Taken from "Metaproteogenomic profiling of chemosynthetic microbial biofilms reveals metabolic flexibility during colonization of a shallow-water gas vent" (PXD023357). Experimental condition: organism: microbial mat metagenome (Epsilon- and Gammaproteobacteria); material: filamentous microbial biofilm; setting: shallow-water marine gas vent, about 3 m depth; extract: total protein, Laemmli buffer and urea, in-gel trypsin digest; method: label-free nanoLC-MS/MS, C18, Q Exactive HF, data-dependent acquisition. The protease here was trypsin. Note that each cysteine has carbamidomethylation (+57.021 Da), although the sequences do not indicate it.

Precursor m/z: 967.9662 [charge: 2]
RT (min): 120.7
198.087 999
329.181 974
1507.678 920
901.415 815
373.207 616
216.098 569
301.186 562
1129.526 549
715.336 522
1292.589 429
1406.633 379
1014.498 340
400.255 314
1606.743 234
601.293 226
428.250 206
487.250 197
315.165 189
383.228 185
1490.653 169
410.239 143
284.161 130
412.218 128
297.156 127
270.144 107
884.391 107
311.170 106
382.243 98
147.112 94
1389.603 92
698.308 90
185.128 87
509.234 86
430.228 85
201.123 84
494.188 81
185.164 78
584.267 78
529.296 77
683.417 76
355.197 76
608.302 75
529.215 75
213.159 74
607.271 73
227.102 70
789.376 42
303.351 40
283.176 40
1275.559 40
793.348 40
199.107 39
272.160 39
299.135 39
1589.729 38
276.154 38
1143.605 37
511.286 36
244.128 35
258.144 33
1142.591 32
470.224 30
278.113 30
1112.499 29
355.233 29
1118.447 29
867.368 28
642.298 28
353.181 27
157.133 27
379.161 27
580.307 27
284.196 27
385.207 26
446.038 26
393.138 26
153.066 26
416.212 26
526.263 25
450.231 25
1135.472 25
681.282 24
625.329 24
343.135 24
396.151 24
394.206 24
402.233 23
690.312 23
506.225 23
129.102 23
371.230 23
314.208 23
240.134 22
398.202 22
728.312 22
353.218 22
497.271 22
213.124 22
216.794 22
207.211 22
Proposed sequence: GSALVTNYDIWNNNPEK
Match confidence: 99%
Elemental formula: C85H127N23O29
Monoisotopic mass: 1933.9170 Da
Precursor mass error: +0.4 ppm
Share of listed intensity explained: 85%
Backbone bonds with an ion: 14 of 16
Measured neutral mass: 1933.918 Da
Assignments:
198.09: b3-H2O
329.18: b4
1507.68: y12
901.42: y7
373.21: y3
216.10: b3
301.19: a4
1129.53: y9
715.34: y6
1292.59: y10
1406.63: y11
1014.50: y8
400.26: a5
1606.74: y13
601.29: y5
428.25: b5
487.25: y4
315.17: int(VTN)
1490.65: y12-NH3
410.24: b5-H2O
297.16: int(VTN-H2O)
884.39: y7-NH3
311.17: b4-H2O
147.11: y1
1389.60: y11-NH3
698.31: y6-NH3
185.13: int(AL)
201.12: int(VT)
494.19: int(TNYD)
185.16: int(LV-CO)
584.27: y5-NH3
529.30: b6
355.20: y3-H2O
529.22: int(WNNN)
213.16: int(LV)
227.10: int(PE)
789.38: b8-NH3
1275.56: y10-NH3
199.11: int(PE-CO)
272.16: int(SAL)
1589.73: y13-NH3
276.15: y2
511.29: b6-H2O
258.14: y2-H2O
470.22: y4-NH3
278.11: int(NY)
1112.50: y9-NH3
157.13: int(AL-CO)
379.16: int(TNY)
284.20: int(ALV)
393.14: int(NYD)
625.33: b7-H2O
343.14: int(NNN)
506.23: int(NYDI)
129.10: y1-H2O
371.23: int(SALV)
314.21: int(LVT)